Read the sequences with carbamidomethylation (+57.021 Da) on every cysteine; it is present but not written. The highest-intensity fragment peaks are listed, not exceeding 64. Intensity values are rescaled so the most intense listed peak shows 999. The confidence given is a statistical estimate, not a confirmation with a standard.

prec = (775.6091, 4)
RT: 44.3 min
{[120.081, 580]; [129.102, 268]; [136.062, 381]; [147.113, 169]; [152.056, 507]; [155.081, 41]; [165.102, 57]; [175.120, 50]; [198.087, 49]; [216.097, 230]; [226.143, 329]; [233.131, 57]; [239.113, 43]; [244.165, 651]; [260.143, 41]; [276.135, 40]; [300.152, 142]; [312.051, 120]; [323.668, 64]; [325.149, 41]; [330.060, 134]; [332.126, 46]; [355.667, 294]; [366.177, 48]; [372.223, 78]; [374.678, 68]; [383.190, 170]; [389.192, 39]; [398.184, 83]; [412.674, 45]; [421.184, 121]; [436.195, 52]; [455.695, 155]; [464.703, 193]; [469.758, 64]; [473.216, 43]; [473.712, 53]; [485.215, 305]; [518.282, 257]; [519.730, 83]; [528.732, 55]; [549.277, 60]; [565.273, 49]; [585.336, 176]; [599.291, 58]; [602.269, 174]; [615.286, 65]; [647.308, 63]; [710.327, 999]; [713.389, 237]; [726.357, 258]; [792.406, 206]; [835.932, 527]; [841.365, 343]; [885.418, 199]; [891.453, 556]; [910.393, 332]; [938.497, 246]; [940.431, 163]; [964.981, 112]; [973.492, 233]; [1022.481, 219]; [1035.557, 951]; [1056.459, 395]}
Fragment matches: y1 +K at 147.11, y2 +P at 244.17, y3 +Q at 372.22, y5 +NV at 585.34, y6 +Q at 713.39, y8 +PQ at 938.50, y8²⁺ at 469.76, y9 +P at 1035.56, y9²⁺ at 518.28, y17²⁺ at 1022.48, b3 +M[+15.9949]IH at 398.18, b4 +S at 485.22, b6 +PQ at 710.33, b6²⁺ at 355.67, b7 +M at 841.37, b7²⁺ at 421.18, b8²⁺ +S at 464.70, b9 +Q at 1056.46, b9²⁺ at 528.73, b10²⁺ +F at 602.27, b15²⁺ at 885.42, y1-H2O at 129.10, y14-H3PO4²⁺ at 792.41, y15-H3PO4²⁺ at 835.93, y17-H3PO4²⁺ at 973.49, b7-NH3²⁺ at 412.67, b8-H2O at 910.39, b8-H2O²⁺ at 455.70, b9-H2O²⁺ at 519.73, b16-H2O²⁺ at 940.43, a2 at 233.13, int(SQ-H2O) at 198.09, int(SQ) at 216.10, int(TH) at 239.11, int(QF) at 276.14, int(PPQQN) at 565.27, Imm-F at 120.08
Sequence: M[+15.9949]IHSPQMSQFQSLTHQS[+79.9663]PPQQNVQPK (tentative); else M[+15.9949]IHSPQMSQFQSLT[+79.9663]HQSPPQQNVQPK (doubtful); else M[+15.9949]IHSPQMSQFQS[+79.9663]LTHQSPPQQNVQPK (doubtful)
Source protein: Bromodomain-containing protein 4 (BRD4, O60885) | Location: 1067-1092 | Organism: Homo sapiens | Precursor neutral mass: 3098.407 Da

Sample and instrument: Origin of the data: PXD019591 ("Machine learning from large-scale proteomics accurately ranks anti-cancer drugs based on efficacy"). The sample under study is from Homo sapiens. Conditions of this sample: material: cancer cell line. Digestion enzyme: trypsin. Measurements were performed with Q Exactive Plus as the instrument.